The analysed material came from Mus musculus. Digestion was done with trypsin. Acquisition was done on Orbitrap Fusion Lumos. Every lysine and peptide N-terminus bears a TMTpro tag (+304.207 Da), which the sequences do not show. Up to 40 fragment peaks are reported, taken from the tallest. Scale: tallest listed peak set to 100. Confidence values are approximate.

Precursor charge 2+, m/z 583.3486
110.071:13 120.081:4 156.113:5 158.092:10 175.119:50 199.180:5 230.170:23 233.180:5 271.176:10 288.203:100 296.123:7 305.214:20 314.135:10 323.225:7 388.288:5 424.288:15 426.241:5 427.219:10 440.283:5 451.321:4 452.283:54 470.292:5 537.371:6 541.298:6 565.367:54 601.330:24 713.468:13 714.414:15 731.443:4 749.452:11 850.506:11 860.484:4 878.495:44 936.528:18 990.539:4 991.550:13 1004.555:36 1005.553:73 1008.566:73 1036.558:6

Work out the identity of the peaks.
y1+ +R (175.119) | y2+ +L (288.203) | y5+ +PSE (601.330) | y6+ +L (714.414) | b1+ +F (452.283) | b2+ +L (565.367) | b4+ +PS (749.452) | b5+ +E (878.495) | y1-NH3+ (158.092) | y2-NH3+ (271.176) | b4-H2O+ (731.443) | b5-H2O+ (860.484) | a1+ (424.288) | a2+ (537.371) | internal-PSE-H2O (296.123) | internal-PSE (314.135) | internal-LPSE (427.219) | imm(F) (120.081) | whole tag (305.214)

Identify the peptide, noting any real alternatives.
FLPSELR (prob. 0.95)

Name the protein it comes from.
Talin-1 (Tln1, P26039), residues 2532 to 2538.

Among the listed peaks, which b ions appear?
b1, b2, b4 and b5.